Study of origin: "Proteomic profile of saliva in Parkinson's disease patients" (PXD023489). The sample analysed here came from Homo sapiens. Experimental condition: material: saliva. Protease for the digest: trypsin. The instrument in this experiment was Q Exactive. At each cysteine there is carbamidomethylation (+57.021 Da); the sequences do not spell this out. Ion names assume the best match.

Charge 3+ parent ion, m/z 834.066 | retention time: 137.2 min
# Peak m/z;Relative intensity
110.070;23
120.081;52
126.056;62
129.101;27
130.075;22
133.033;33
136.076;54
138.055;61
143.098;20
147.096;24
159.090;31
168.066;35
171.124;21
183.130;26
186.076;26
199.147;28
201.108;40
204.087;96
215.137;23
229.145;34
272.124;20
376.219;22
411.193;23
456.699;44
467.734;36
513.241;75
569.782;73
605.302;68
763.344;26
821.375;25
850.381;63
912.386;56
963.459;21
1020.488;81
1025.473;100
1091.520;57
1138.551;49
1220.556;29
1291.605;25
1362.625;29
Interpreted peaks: 376.219 = y3, 763.344 = y6, 850.381 = y7, 963.459 = y8, 1020.488 = y9, 1091.520 = y10, 1220.556 = y11, 1291.605 = y12, 1362.625 = y13, 912.386 = b8, 456.699 = b8 2+, 1025.473 = b9, 513.241 = b9 2+, 1138.551 = b10, 569.782 = b10 2+, 605.302 = b11 2+, 129.101 = y1-H2O, 272.124 = AAE internal, 110.070 = imm(H)
Peptide call: HPDSTTLCLIAAEAGLSEEETQK (99%)
PTMs: only the fixed ones
Formula: C104H170N28O41S
Bond coverage: 11 of 22
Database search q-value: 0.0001
Stretches of unproven order: H1-C8, T21-K23